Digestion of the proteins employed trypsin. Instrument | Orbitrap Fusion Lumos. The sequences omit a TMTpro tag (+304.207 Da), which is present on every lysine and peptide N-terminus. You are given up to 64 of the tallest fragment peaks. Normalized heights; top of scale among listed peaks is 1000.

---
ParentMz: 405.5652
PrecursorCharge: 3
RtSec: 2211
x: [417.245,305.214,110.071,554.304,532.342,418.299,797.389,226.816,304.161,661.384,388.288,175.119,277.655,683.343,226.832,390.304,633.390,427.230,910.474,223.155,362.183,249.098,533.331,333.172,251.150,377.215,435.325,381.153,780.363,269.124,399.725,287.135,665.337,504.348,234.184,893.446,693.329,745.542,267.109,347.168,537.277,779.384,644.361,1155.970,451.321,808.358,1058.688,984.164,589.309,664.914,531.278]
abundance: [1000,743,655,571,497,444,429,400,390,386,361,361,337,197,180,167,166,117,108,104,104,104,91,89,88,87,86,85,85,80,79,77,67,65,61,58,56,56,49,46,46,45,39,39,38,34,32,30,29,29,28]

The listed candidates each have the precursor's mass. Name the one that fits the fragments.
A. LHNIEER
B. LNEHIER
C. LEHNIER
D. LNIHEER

Answer: B

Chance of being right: 0.99
Fragment assignments: [(110.071, "imm(H)"), (175.119, "y1"), (223.155, "HI-CO internal"), (249.098, "EH-H2O internal"), (251.150, "HI internal"), (267.109, "EH internal"), (277.655, "y4(2+)"), (287.135, "y2-NH3"), (304.161, "y2"), (305.214, "intact tag"), (333.172, "y5-H2O(2+)"), (381.153, "NEH internal"), (390.304, "a1"), (399.725, "b4(2+)"), (417.245, "y3"), (418.299, "b1"), (504.348, "a2"), (532.342, "b2"), (537.277, "y4-NH3"), (554.304, "y4"), (633.390, "a3"), (644.361, "b3-NH3"), (661.384, "b3"), (665.337, "y5-H2O"), (683.343, "y5"), (779.384, "y6-H2O"), (780.363, "y6-NH3"), (797.389, "y6")]